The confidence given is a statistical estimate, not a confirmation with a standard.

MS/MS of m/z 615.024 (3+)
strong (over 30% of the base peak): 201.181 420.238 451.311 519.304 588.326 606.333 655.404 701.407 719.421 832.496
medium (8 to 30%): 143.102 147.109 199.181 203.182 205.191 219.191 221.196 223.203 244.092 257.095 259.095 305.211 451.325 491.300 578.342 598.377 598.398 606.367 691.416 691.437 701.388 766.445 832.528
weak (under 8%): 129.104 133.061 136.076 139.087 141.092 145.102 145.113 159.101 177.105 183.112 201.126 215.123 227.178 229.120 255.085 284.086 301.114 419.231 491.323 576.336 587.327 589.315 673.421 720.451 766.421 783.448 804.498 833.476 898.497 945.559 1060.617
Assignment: (itraq8)-DVSLLLDQGFK(itraq8) (0.99)
Modified residues: an iTRAQ 8-plex tag on the N-terminus and an iTRAQ 8-plex tag on K11
Elemental formula: C70[13C]14H139N19[15N]2O24
Share of listed intensity explained: 59%
Bond coverage: 10 of 10
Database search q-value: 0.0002
Fragment annotation:
451.325,y1
598.377,y2
655.404,y3
783.448,y4
898.497,y5
420.238,b1
519.304,b2
606.333,b3
719.421,b4
832.496,b5
1060.617,b7
766.445,y4-NH3
588.326,b3-H2O
701.407,b4-H2O
578.342,a3
244.092,int(DQ)
301.114,int(DQG)
305.211,whole tag

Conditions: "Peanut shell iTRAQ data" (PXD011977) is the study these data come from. Taxonomy: Arachis hypogaea. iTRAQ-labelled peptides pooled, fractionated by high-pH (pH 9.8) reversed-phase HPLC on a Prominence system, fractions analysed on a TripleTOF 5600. Conditions of this sample: run type: fraction series; material: shell; extract: high-pH reversed-phase peptide fraction; itraq channels: mixed treatment conditions. The digest was prepared with trypsin. Source instrument: TripleTOF 5600.